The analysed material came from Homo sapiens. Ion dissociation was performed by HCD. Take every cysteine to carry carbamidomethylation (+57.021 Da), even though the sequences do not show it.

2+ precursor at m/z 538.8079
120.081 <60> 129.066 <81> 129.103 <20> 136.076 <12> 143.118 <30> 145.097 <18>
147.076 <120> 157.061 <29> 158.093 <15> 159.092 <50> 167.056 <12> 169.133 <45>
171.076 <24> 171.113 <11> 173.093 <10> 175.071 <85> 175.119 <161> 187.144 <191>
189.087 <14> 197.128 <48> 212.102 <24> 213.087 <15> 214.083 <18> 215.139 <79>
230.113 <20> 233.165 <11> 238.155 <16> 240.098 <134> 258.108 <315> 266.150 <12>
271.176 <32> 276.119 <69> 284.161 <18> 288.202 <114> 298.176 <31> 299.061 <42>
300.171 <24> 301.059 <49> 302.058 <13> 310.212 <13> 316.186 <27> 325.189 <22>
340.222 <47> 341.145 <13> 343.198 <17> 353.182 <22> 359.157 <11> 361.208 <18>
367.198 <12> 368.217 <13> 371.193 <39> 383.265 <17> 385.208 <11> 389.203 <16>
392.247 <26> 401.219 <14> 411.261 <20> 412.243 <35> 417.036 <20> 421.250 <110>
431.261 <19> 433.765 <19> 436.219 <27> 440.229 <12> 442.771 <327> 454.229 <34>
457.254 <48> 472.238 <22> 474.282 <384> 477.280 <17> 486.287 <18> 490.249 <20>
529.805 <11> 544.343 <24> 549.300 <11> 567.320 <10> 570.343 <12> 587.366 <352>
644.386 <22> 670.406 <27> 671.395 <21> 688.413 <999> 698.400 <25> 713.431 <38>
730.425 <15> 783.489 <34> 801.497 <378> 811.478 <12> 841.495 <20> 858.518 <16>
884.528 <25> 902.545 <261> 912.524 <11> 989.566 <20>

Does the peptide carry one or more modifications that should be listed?
No modifications to list.

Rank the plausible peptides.
SSTLTLWLR
Assignment confidence: high

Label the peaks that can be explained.
175.119 y1, 288.202 y2, 474.282 y3, 587.366 y4, 688.413 y5, 801.497 y6, 902.545 y7, 175.071 b2, 276.119 b3, 389.203 b4, 490.249 b5, 158.093 y1-17, 271.176 y2-17, 457.254 y3-17, 570.343 y4-17, 670.406 y5-18, 783.489 y6-18, 392.247 y6-18(2+), 884.528 y7-18, 442.771 y7-18(2+), 486.287 y8-18(2+), 157.061 b2-18, 258.108 b3-18, 371.193 b4-18, 472.238 b5-18, 147.076 a2, 361.208 a4, 529.805 precursor-18(2+), 171.076 int. ST-18, 187.144 int. TL-28, 189.087 int. ST, 197.128 int. TL-18, 215.139 int. TL, 298.176 int. TLT-18, 300.171 int. LW, 316.186 int. TLT, 401.219 int. TLW, 159.092 imm(W)

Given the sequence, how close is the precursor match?
Since the calculated m/z is 538.8086, the error works out to -1.3 ppm.

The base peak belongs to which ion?
The peak at m/z 688.413 comes from y5, that is, the last 5 residues (TLWLR), charge 1+.